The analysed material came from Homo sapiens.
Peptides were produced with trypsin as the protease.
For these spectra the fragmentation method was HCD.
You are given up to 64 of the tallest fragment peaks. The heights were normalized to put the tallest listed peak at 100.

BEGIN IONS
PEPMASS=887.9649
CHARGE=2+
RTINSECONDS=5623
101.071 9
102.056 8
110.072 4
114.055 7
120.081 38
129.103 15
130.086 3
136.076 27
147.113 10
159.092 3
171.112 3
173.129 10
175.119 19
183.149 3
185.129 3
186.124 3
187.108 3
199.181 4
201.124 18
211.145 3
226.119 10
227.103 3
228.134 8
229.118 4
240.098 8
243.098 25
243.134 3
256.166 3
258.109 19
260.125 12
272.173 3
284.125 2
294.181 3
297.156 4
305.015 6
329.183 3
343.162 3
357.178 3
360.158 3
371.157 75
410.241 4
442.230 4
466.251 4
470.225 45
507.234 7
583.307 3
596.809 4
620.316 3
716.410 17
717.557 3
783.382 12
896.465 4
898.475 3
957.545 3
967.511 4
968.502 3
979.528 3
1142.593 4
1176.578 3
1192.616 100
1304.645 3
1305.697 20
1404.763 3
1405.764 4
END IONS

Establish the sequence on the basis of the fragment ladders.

The 2+ precursor at m/z 887.9649 corresponds to a neutral mass of 1773.915 Da.

Reading the y ions from the C-terminus, with water plus a proton (19.018) as the start:
y1 175.119: +156.101 = R
y(n) 507.234: +332.115 = unidentified residues
y(n) 620.316: +113.082 = L/I
y(n) 783.382: +163.066 = Y
y(n) 896.465: +113.083 = L/I
y(n) 967.511: +71.046 = A
y(n) 1192.616: +225.105 = possibly P + Q
y(n) 1305.697: +113.081 = L/I
y(n) 1404.763: +99.066 = V
Between the last y ion and the whole peptide (MH+): 370.16 = unidentified residues

b ladder as read from the N-terminus, with a proton (1.007) as the base:
b1 114.055: +113.048 = A with the terminal +42.01
b2 243.098: +129.043 = E
b3 371.157: +128.059 = Q
b4 470.225: +99.068 = V
b5 583.307: +113.082 = L/I

Partial sequence: [Acetyl]-AEQVL(225.105 Da)ALYL(332.115 Da)R. Any L could be I.

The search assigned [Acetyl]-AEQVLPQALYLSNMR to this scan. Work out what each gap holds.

PQ weighs 225.111, for the gap of 225.105.
SNM weighs 332.115, for the gap of 332.115.
Total: 1773.908 Da calculated, 1773.915 Da from the precursor.

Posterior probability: 0.99
Fragment annotation: 175.12 y1 | 507.23 y4 | 620.32 y5 | 783.38 y6 | 896.47 y7 | 967.51 y8 | 1192.62 y10 | 596.81 y10^2+ | 1305.70 y11 | 1404.76 y12 | 114.06 b1 | 243.10 b2 | 371.16 b3 | 470.23 b4 | 583.31 b5 | 343.16 a3 | 442.23 a4 | 173.13 internal-LS-CO | 183.15 internal-LP-CO | 185.13 internal-AL | 201.12 internal-LS | 211.15 internal-LP | 226.12 internal-PQ | 228.13 internal-QV | 240.10 internal-EQ-H2O | 258.11 internal-EQ | 297.16 internal-PQA | 357.18 internal-EQV | 410.24 internal-LPQA | 101.07 imm Q | 102.06 imm E | 136.08 imm Y | 1405.76 y12 M+1